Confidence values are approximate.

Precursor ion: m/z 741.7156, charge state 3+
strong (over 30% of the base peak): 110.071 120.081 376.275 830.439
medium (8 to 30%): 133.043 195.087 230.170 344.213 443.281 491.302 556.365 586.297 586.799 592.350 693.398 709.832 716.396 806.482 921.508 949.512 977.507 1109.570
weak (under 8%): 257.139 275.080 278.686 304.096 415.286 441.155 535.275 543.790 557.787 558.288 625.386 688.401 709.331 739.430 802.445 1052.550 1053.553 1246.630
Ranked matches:
* (tmt)-NVLC(cam)NFHGMDLTTDK(tmt)	very high
Chemical formula: C90[13C]8H157N23[15N]2O29S2 | Error: +0.9 ppm | Bonds covered: 14 of 14 | Order taken from the database: none
Matched peaks: imm H (110.07), imm F (120.08), imm C(cam) (133.04), int HG (195.09), whole tag (230.17), int C(cam)N (275.08), int GMD (304.10), b1 (344.21), y1 (376.28), a2 (415.29), int HGMD (441.16), b2 (443.28), y2 (491.30), b3 (556.37), b7^2 (557.79), b7^2 iso1 (558.29), b8^2 (586.30), b8^2 iso1 (586.80), y3 (592.35), a4 (688.40), y4 (693.40), b10^2 (709.33), b4 (716.40), a5 (802.45), y5 (806.48), b5 (830.44), y6 (921.51), a6 (949.51), b6 (977.51), y7 (1052.55), y7 iso1 (1053.55), y8 (1109.57), y9 (1246.63)

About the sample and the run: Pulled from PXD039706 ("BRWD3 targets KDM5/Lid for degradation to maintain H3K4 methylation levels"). Sample from Drosophila melanogaster. Conditions of this sample: material: embryos; time: 18-24 h after egg laying; extract: anti-HA immunoprecipitation; mixed conditions: BRWD3-HA IP and Oregon-R control IP, 3 replicates each. Peptides were produced with trypsin as the protease. Spectra from Orbitrap Fusion, fragmentation method HCD.